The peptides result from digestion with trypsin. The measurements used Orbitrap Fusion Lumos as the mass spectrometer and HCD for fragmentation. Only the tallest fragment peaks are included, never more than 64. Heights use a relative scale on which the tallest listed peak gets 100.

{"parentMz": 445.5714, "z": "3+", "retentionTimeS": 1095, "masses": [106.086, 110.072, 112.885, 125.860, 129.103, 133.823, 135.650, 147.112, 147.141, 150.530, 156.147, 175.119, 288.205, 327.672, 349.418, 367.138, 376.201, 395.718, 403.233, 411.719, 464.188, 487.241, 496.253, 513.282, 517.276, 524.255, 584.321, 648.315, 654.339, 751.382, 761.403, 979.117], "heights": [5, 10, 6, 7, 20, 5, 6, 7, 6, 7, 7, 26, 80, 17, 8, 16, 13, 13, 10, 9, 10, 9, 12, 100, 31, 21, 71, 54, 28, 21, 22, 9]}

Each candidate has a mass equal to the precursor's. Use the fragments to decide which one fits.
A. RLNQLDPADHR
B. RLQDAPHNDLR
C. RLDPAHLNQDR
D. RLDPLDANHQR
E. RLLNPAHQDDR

B, that is, RLQDAPHNDLR. Counting the matched b and y ions gives 1 for A, 12 for B, 1 for C, 1 for D and 1 for E.

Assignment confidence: very strong
Fragment assignments:
| m/z | ion |
|---|---|
| 110.07 | immonium H |
| 175.12 | y(1) |
| 288.21 | y(2) |
| 327.67 | y(5)^2+ |
| 367.14 | int. HND |
| 376.20 | y(6)^2+ |
| 403.23 | y(3) |
| 411.72 | y(7)^2+ |
| 496.25 | b(4)-NH3 |
| 513.28 | b(4) |
| 517.28 | y(4) |
| 524.26 | b(9)^2+ |
| 584.32 | b(5) |
| 654.34 | y(5) |
| 751.38 | y(6) |